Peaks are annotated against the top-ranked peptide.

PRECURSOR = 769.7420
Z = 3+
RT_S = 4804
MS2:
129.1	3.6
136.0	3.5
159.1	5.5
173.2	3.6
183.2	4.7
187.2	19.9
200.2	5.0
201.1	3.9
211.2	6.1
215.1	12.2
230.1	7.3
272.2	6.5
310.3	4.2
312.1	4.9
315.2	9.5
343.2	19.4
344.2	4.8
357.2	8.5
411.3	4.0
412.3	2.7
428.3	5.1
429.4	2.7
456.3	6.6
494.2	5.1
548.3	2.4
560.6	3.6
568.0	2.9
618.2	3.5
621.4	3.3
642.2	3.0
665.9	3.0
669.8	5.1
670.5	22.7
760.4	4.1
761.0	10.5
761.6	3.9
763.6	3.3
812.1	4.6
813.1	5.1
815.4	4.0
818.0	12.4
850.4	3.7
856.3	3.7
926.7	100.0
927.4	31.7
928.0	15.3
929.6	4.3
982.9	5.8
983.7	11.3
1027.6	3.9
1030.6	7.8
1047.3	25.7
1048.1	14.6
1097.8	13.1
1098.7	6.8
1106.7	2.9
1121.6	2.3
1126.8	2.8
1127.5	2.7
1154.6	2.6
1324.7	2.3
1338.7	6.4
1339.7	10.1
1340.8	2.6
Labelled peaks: y3 (357.2), y9 (1106.7), y11 (1324.7), y16²⁺ (926.7), y19²⁺ (1047.3), y20²⁺ (1097.8), b2 (215.1), b3 (272.2), b4 (343.2), b5 (456.3), y1-H2O (129.1), a2 (187.2), a4 (315.2), a5 (428.3), Y immonium (136.0)
ID: ITGAIPMGELSMYTLSREPLK 0.99
Order not shown by the fragments: P6-L10, S11-M12, Y13-E18, P19-K21

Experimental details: Sample origin: Mus musculus. Sample details: strain: Swiss; material: brain synaptic membrane fraction; time: postnatal day 15; extract: immunoprecipitation, on-bead tryptic digest. Proteins were cut into peptides with trypsin. The measurements used Orbitrap Fusion Lumos as the mass spectrometer and HCD for fragmentation. The fragment scans are low resolution (about ±0.5 m/z).